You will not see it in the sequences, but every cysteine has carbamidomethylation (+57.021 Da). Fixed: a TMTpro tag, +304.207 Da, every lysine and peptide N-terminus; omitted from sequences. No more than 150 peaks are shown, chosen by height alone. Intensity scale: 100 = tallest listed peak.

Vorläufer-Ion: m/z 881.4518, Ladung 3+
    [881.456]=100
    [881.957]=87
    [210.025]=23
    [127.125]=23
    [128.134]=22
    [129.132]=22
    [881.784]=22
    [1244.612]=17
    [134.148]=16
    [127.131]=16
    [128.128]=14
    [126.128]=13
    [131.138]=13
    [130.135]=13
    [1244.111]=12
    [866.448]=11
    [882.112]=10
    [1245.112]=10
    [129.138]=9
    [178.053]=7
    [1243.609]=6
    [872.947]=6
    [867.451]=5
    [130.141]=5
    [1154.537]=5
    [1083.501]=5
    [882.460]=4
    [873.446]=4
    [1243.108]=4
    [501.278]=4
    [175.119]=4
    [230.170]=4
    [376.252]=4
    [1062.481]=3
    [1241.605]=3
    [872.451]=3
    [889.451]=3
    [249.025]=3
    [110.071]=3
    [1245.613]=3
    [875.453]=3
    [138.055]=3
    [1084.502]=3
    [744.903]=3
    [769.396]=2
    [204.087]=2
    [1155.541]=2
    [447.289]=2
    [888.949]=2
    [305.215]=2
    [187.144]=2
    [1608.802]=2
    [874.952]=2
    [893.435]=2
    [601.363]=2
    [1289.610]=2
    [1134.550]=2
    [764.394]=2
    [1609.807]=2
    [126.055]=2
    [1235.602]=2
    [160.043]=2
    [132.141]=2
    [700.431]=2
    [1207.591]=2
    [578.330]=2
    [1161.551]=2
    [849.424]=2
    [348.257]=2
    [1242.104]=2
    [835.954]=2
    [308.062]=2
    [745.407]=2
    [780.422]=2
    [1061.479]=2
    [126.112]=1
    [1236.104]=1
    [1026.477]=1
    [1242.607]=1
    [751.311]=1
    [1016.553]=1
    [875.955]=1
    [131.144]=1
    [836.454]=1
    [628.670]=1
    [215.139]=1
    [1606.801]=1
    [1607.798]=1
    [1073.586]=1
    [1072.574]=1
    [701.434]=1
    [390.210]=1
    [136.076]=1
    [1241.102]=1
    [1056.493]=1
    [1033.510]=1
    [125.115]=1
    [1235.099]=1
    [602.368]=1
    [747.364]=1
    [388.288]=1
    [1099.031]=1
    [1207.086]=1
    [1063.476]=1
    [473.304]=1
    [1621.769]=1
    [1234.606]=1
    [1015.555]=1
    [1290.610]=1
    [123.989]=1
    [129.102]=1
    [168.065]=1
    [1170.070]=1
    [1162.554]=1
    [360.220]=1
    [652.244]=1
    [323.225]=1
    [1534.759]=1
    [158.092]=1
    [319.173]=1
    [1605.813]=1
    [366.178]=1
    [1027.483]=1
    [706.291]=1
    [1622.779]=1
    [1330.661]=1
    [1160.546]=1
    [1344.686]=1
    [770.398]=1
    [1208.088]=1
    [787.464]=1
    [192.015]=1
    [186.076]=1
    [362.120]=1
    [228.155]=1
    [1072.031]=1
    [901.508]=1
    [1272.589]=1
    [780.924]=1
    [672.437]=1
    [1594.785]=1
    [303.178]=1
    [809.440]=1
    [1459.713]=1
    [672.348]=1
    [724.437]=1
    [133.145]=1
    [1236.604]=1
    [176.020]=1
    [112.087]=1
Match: AAMGEEYKAGCPPGNPTAGR
Estimated confidence: secure
Calculated monoisotopic mass: 2641.3238 Da; Error: +3.7 ppm; Intensity explained: 38%; Backbone bonds with an ion: 15 of 19; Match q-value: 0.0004; Precursor neutral mass: 2641.334 Da; Order not shown by the fragments: G4-E5, G14-N15, P16-T17, A18-G19
Peak identities:
* 112.087 = R-NH3 immonium
* 126.128 = tag reporter
* 127.125 = tag reporter
* 127.131 = tag reporter
* 128.128 = tag reporter
* 128.134 = tag reporter
* 129.132 = tag reporter
* 129.138 = tag reporter
* 130.135 = tag reporter
* 130.141 = tag reporter
* 131.138 = tag reporter
* 131.144 = tag reporter
* 132.141 = tag reporter
* 133.145 = tag reporter
* 134.148 = tag reporter
* 136.076 = Y immonium
* 158.092 = y1-NH3
* 175.119 = y1
* 303.178 = y3
* 305.215 = intact tag
* 348.257 = a1
* 366.178 = internal PPGN
* 376.252 = b1
* 447.289 = b2
* 501.278 = y5
* 578.330 = b3
* 672.348 = y7
* 724.437 = internal YKAG
* 744.903 = b8++
* 745.407 = b8++ M+1
* 764.394 = b5
* 769.396 = y8
* 770.398 = y8 M+1
* 780.422 = b9++
* 780.924 = b9++ M+1
* 849.424 = y9-NH3
* 866.448 = y9
* 867.451 = y9 M+1
* 875.453 = y14++
* 875.955 = y14++ M+1
* 888.949 = b11++
* 889.451 = b11++ M+1
* 893.435 = b6
* 1026.477 = y10
* 1027.483 = y10 M+1
* 1056.493 = b7
* 1083.501 = y11
* 1084.502 = y11 M+1
* 1154.537 = y12
* 1155.541 = y12 M+1
* 1234.606 = b19++
* 1235.099 = b19++ M+1
* 1235.602 = b19++ M+2
* 1236.104 = b19++ M+3

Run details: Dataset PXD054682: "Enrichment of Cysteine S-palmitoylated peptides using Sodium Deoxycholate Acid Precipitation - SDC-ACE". Organisms in this study: Acyrthosiphon pisum and Mus musculus. Sample details: material: tissue membrane protein fraction (pooled TMT mix of six tissues); tmt channels: kidney, heart, brain, liver, brown adipose tissue, white adipose tissue (2 replicates each), tissue mixture; extract: SDC-ACE enriched de-palmitoylated peptides; method: TMTpro labelling, high pH RP fractionation, Orbitrap Exploris 480, HCD; fraction: high pH fraction 04. Digestion: trypsin. Fragmented using HCD.